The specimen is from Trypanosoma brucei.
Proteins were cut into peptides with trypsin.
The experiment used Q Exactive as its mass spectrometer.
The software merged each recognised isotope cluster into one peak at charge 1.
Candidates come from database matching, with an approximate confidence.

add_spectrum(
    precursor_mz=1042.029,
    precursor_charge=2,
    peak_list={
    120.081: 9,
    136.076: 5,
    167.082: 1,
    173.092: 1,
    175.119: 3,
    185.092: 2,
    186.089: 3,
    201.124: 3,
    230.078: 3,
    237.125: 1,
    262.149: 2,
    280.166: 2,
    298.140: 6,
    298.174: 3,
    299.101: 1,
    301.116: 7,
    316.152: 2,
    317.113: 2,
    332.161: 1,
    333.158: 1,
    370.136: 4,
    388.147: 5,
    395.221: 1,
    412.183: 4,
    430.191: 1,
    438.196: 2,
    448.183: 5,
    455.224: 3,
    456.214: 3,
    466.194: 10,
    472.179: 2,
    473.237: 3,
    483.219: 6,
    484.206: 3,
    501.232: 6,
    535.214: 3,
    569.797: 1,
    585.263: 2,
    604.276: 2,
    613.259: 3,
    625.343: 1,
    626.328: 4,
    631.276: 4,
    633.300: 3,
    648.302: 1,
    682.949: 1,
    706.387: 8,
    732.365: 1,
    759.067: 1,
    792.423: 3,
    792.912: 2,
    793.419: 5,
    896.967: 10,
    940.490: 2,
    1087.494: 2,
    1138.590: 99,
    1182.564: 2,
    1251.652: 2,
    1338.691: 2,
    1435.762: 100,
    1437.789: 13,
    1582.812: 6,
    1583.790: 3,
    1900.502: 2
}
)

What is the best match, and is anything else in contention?
ANDSLFPSLPTFSPTSFVR [very strong, 99%]

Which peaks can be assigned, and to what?
175.12 is y1, 706.39 is y6, 793.42 is y7, 940.49 is y8, 1138.59 is y10, 569.80 is y10^2, 1251.65 is y11, 626.33 is y11^2, 1338.69 is y12, 1435.76 is y13, 1582.81 is y14, 186.09 is b2, 301.12 is b3, 388.15 is b4, 501.23 is b5, 648.30 is b6, 370.14 is b4-H2O, 483.22 is b5-H2O, 484.21 is b5-NH3, 631.28 is b6-NH3, 473.24 is a5, 167.08 is internal-PS-H2O, 185.09 is internal-PS, 201.12 is internal-SL, 230.08 is internal-ND, 280.17 is internal-PSL-H2O, 298.14 is internal-DSL-H2O, 298.17 is internal-PSL, 316.15 is internal-DSL, 332.16 is internal-FPS, 430.19 is internal-NDSL, 120.08 is imm(F)

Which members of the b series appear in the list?
b2, b3, b4, b5 and b6.

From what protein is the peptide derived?
Transmembrane protein (Tb10.70.3970, Q38BQ1), residues 385 to 403.

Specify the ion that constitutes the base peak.
m/z 1435.762 is identified as y13, representing the last 13 residues (PSLPTFSPTSFVR), charge 1+.

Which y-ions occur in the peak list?
y1, y6, y7, y8, y10, y11, y12, y13 and y14.